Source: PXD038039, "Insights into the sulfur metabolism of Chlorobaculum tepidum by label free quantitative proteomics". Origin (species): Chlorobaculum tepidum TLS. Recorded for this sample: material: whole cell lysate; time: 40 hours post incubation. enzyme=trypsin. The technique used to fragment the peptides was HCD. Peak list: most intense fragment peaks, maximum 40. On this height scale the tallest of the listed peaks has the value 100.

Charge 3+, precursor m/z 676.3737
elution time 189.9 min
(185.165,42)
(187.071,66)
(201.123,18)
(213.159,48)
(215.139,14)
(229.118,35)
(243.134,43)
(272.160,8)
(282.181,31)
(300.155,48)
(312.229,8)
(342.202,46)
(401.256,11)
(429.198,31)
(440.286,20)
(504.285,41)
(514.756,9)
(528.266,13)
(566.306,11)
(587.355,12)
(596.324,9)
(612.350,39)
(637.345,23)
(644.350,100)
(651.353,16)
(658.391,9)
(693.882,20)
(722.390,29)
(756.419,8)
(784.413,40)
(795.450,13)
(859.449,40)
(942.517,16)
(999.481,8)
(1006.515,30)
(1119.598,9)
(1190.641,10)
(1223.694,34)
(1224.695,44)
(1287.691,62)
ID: DALEVLVPAIFHAFPM(+15.99)LK
Match probability: 99%
PTMs: oxidation on M16; Monoisotopic mass: 2026.0962 Da; Mass error: +1.5 ppm; Cleavages seen: 13 of 17; Protein match: Molybdenum cofactor biosynthesis bifunctional protein (moaCB, P59014); Neutral mass: 2026.099 Da; Stretches of unproven order: D1-A2, P15-K18
What each peak is:
644.350,y11^2+
187.071,b2
1287.691,y11
300.155,b3
213.159,internal VL
342.202,internal LEV
1224.695,y11-CH4SO iso1
243.134,internal LE
185.165,internal VL-CO
504.285,y4
859.449,y7
612.350,y11-CH4SO^2+
229.118,internal EV
1223.694,y11-CH4SO
282.181,internal PAI
429.198,b4
1006.515,y8
722.390,y6
637.345,internal PAIFHA
440.286,y4-CH4SO
693.882,y12^2+
201.123,internal EV-CO
942.517,y8-CH4SO
651.353,y5
215.139,internal LE-CO
528.266,b5
795.450,y7-CH4SO
587.355,y5-CH4SO
566.306,internal PAIFH
1190.641,y10
1119.598,y9
658.391,y6-CH4SO
312.229,internal VLV
272.160,a3